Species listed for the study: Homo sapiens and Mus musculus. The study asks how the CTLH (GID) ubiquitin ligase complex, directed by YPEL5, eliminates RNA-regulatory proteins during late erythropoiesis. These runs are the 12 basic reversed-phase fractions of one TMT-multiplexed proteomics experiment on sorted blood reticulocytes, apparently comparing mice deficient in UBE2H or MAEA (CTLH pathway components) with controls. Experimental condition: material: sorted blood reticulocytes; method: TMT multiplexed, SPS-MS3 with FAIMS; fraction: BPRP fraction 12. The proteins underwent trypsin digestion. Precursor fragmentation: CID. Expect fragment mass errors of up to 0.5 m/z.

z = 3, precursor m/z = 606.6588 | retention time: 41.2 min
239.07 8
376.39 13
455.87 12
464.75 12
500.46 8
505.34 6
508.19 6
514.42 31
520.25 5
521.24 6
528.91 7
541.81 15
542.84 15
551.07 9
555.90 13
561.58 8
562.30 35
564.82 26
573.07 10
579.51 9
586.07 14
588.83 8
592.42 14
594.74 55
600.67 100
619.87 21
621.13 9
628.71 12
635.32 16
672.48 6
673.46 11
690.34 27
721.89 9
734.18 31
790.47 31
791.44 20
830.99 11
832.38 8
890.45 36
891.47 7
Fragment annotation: 376.39 -> y1 | 505.34 -> y2 | 562.30 -> y3 | 690.34 -> y4 | 791.44 -> y5 | 464.75 -> y6^2 | 551.07 -> y8^2 | 508.19 -> b2 | 890.45 -> b6 | 514.42 -> b7^2 | 564.82 -> b8^2 | 628.71 -> b9^2 | 672.48 -> y4-H2O | 455.87 -> y6-H2O^2 | 541.81 -> y8-H2O^2 | 555.90 -> b8-H2O^2 | 619.87 -> b9-H2O^2 | 600.67 -> parent-H2O^3 | 891.47 -> b6+i
Interpretation: [TMT6plex]-FMLPGDHTQGEK[TMT6plex] (high)
Chemical formula: C75[13C]8H130N18[15N]2O23S; Precursor error: -0.1 ppm; Bond coverage: 8 of 11; Protein's organism: Mus musculus; Measured neutral mass: 1816.955 Da